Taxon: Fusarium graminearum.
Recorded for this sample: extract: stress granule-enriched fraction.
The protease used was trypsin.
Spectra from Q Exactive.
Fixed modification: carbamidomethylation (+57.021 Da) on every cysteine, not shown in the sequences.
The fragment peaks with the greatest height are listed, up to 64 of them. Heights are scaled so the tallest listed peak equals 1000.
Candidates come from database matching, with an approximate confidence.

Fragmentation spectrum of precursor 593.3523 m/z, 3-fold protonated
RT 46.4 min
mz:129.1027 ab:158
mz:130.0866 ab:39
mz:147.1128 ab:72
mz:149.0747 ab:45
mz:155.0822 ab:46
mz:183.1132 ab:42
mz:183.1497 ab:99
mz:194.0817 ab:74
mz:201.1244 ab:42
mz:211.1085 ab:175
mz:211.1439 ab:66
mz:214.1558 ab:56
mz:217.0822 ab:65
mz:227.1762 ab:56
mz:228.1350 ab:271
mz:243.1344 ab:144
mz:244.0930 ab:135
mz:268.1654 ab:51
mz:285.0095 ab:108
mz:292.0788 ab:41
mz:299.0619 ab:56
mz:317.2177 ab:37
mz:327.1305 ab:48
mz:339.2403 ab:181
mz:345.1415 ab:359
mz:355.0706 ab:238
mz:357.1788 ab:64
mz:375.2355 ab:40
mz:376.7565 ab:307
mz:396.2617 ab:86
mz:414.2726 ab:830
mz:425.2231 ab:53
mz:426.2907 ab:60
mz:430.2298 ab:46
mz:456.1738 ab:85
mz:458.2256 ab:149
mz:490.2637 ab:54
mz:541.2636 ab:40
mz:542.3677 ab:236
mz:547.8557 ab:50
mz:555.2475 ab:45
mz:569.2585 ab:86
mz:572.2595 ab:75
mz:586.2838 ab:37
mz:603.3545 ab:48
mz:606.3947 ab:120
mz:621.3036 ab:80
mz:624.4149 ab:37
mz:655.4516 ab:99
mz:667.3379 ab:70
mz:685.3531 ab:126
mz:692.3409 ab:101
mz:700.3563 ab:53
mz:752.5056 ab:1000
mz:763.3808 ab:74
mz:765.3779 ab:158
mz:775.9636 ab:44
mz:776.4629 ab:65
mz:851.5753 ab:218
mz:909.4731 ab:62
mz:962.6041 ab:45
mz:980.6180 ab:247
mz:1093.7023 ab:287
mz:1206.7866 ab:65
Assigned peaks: y1-H2O 129.1027, y1-NH3 130.0866, y1 147.1128, internal PG 155.0822, internal PI-CO 183.1497, b2-NH3 211.1085, internal PI 211.1439, internal TD 217.0822, internal IL 227.1762, b2 228.1350, internal LE 243.1344, internal DQ 244.0930, internal PGL 268.1654, y3 317.2177, internal QTD-H2O 327.1305, internal PIK 339.2403, internal QTD 345.1415, internal DQI 357.1788, y7++ 376.7565, y4-H2O 396.2617, y4 414.2726, y8++ 426.2907, internal TDQI 458.2256, y5 542.3677, b5-NH3 555.2475, internal PIKPGL 606.3947, y6 655.4516, b6-H2O 667.3379, b6 685.3531, y7 752.5056, y14++ 775.9636, y14++ isotope 776.4629, y8 851.5753, b8-H2O 909.4731, y9-H2O 962.6041, y9 980.6180, y10 1093.7023, y11 1206.7866
Rank 1: VQTDQILEVPIKPGLK (near certain)
PTMs: none
Formula: C81H140N20O24
Calculated mass: 1777.0349 Da
Mass error: +0.1 ppm
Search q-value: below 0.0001
Taxon: Gibberella zeae
Measured neutral mass: 1777.035 Da
Residues the ladder does not order: V1-Q2, T3-Q5, G14-L15